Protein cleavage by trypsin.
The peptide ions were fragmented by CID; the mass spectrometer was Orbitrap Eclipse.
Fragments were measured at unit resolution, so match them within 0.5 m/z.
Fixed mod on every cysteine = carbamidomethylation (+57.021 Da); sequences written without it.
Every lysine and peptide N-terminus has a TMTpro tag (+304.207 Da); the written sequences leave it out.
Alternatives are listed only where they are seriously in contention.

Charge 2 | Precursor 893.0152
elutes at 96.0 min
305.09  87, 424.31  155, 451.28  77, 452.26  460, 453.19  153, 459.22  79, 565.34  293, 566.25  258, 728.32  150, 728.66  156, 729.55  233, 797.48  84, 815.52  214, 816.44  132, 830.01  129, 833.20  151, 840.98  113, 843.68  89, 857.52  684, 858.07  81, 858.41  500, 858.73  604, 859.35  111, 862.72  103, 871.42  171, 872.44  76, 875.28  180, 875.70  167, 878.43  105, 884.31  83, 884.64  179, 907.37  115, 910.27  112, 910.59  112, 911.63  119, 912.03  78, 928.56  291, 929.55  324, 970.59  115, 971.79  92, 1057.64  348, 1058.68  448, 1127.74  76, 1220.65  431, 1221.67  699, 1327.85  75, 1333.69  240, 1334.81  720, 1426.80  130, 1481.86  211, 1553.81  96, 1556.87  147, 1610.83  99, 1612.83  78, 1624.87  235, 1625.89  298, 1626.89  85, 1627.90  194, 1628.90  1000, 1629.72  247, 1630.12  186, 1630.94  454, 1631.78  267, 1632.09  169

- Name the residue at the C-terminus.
  R, that is, arginine.

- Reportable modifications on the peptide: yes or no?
  None to report.

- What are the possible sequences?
  FLYSLPTSLVGQR
ID confidence: 0.99

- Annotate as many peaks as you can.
  857.52 y8, 452.26 b1, 1220.65 y11, 1057.64 y10, 565.34 b2, 928.56 b5, 1333.69 y12, 815.52 b4, 424.31 a1, 453.19 b1 iso1, 728.32 b3, 816.44 b4 iso1, 970.59 y9, 910.59 b5-H2O, 1610.83 b12, 797.48 b4-H2O, 884.31 prec-H2O^2, 459.22 y4

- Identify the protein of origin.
  DNA primase, phage-associated (KY5_2582, A0A291Q741), residues 292 to 304.

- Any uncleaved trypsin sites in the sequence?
  Missed sites: 0.